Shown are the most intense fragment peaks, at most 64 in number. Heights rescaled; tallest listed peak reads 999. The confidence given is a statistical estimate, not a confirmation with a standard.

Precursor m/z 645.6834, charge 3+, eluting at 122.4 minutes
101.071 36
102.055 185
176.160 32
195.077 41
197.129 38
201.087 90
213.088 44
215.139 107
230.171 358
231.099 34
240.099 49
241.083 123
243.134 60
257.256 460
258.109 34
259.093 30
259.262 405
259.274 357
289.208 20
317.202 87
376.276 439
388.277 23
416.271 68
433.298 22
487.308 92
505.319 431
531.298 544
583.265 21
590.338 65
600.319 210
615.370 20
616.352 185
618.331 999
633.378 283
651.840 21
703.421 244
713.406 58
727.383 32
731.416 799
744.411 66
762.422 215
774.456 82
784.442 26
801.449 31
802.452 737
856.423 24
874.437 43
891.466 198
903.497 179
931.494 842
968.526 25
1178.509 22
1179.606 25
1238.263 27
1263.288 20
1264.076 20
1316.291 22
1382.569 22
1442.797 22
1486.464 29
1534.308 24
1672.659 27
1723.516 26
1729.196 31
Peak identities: 376.276: y1, 505.319: y2, 633.378: y3, 762.422: y4, 891.466: y5, 317.202: b1, 416.271: b2, 531.298: b3, 618.331: b4, 731.416: b5, 802.452: b6, 931.494: b7, 487.308: y2-H2O, 615.370: y3-H2O, 616.352: y3-NH3, 744.411: y4-H2O, 874.437: y5-NH3, 600.319: b4-H2O, 713.406: b5-H2O, 784.442: b6-H2O, 289.208: a1, 388.277: a2, 590.338: a4, 703.421: a5, 774.456: a6, 903.497: a7, 201.087: int. AE, 215.139: int. EI-CO, 231.099: int. EE-CO, 240.099: int. EQ-H2O, 241.083: int. EE-H2O, 243.134: int. EI, 258.109: int. EQ, 259.093: int. EE, 101.071: imm Q, 102.055: imm E, 230.171: tag ion
Potential peptides:
1. (tmt)-SVDSLAEIEEQEK(tmt)	75%
2. something unlisted	25%

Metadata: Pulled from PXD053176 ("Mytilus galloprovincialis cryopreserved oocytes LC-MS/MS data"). Sample origin: Mytilus galloprovincialis. Sample details: material: oocytes; multiplexed conditions: seawater control, DMSO 1.5 M, ethylene glycol 1.5 M, each cryoprotectant with flash freezing or monitored slow freezing; fraction: 2. The peptides come from proteins digested with trypsin. Instrument = LTQ Orbitrap Elite.